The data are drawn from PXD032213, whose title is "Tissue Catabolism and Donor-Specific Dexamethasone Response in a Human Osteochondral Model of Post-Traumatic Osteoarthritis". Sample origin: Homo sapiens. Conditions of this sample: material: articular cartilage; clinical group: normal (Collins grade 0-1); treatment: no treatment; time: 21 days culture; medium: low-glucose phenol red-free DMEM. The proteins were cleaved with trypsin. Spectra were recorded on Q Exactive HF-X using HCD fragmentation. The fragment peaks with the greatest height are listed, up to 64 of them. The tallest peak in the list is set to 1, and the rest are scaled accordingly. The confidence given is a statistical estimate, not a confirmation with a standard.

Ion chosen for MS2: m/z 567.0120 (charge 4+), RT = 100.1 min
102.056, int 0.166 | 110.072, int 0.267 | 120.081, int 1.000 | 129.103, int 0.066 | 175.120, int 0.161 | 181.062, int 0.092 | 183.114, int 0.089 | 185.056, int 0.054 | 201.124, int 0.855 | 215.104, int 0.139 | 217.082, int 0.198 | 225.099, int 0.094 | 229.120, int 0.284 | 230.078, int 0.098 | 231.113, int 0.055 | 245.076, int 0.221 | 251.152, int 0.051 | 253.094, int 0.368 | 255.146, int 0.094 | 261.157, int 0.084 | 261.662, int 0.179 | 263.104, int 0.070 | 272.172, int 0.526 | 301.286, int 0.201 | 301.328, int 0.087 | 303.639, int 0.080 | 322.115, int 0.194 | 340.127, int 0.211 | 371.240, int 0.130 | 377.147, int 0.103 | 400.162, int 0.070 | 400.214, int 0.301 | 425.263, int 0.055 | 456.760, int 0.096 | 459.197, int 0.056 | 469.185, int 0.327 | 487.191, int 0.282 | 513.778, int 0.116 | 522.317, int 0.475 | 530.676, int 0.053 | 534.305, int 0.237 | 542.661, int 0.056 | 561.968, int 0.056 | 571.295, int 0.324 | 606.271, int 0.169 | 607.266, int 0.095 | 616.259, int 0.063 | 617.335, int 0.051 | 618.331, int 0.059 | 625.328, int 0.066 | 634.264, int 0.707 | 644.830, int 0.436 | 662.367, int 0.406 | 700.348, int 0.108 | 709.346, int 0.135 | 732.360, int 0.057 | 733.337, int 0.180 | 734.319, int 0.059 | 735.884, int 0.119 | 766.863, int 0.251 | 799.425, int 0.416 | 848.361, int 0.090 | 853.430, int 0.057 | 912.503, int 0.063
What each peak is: 175.12 -> y1 +R; 272.17 -> y2 +P; 371.24 -> y3 +V; 534.31 -> y4 +Y; 662.37 -> y5 +Q; 799.43 -> y6 +H; 400.21 -> y6++; 912.50 -> y7 +L; 456.76 -> y7++; 513.78 -> y8++ +N; 571.30 -> y9++ +D; 644.83 -> y10++ +F; 709.35 -> y11++ +E; 766.86 -> y12++ +D; 253.09 -> b2 +DH; 340.13 -> b3 +S; 487.19 -> b4 +F; 634.26 -> b5 +F; 733.34 -> b6 +V; 848.36 -> b7 +D; 255.15 -> y2-NH3; 700.35 -> y11-H2O++; 322.12 -> b3-H2O; 469.19 -> b4-H2O; 616.26 -> b5-H2O; 225.10 -> a2; 459.20 -> a4; 606.27 -> a5; 215.10 -> internal VD; 217.08 -> internal DE-CO; 230.08 -> internal DN; 245.08 -> internal DE; 251.15 -> internal LH; 263.10 -> internal FD; 377.15 -> internal FDN; 102.06 -> imm E; 110.07 -> imm H; 120.08 -> imm F
Candidate sequences:
* DHSFFVDEFDNLHQYVPR - 0.90
Molecular formula: C104H141N27O31 | Mass error: -4.3 ppm | Bonds covered: 16 of 17 | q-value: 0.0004 | Source protein: Vitrin (VIT, Q6UXI7) | Residues: 646-663 | Neutral mass: 2264.019 Da